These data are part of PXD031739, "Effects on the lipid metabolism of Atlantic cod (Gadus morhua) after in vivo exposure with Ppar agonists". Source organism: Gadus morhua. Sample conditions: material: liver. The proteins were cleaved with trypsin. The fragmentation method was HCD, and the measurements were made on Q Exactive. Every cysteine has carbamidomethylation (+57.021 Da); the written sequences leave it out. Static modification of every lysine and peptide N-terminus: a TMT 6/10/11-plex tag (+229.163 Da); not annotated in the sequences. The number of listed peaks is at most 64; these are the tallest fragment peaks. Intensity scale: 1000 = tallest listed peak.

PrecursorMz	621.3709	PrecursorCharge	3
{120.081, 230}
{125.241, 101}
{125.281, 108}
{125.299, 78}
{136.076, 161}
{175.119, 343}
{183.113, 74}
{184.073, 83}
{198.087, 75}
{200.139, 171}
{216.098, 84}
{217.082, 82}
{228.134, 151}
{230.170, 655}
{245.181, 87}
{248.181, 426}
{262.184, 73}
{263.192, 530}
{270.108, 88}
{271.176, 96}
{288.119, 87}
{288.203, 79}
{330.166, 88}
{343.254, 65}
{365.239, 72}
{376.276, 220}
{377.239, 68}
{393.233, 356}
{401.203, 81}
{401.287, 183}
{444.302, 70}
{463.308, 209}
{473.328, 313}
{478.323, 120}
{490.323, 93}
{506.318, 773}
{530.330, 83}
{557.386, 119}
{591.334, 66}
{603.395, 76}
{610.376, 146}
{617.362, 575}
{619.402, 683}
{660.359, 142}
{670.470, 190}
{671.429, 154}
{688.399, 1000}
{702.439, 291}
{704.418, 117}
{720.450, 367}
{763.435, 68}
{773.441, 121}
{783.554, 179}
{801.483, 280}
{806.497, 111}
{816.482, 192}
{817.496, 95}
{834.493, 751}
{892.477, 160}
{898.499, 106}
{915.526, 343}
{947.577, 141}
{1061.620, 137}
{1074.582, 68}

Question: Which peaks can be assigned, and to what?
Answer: 175.119 [y1 +R], 288.203 [y2 +L], 401.287 [y3 +L], 530.330 [y4 +E], 617.362 [y5 +S], 688.399 [y6 +A], 801.483 [y7 +I], 915.526 [y8 +N], 393.233 [b1 +Y], 506.318 [b2 +I], 619.402 [b3 +L], 720.450 [b4 +T], 834.493 [b5 +N], 947.577 [b6 +L], 1061.620 [b7 +N], 271.176 [y2-NH3], 898.499 [y8-NH3], 702.439 [b4-H2O], 816.482 [b5-H2O], 365.239 [a1], 478.323 [a2], 806.497 [a5], 198.087 [internal TN-H2O], 200.139 [internal NL-CO], 216.098 [internal TN], 217.082 [internal SE], 228.134 [internal NL], 270.108 [internal ASE-H2O], 288.119 [internal ASE], 330.166 [internal SEL], 401.203 [internal IASE], 136.076 [imm Y], 230.170 [tag ion]

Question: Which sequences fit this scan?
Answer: YILTNLNIASELLR
Assignment confidence: 0.99
Competing matches: none

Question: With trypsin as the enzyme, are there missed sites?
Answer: Missed cleavages: none.

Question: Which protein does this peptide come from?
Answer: Peptidase M12B domain-containing protein (A0A8C4Z4B6), residues 45 to 58; number of other genes with the same peptide: 1.

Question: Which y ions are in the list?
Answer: y1, y2, y3, y4, y5, y6, y7 and y8.

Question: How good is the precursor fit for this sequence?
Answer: The calculated value is m/z 621.3698, and the resulting error is +1.8 ppm.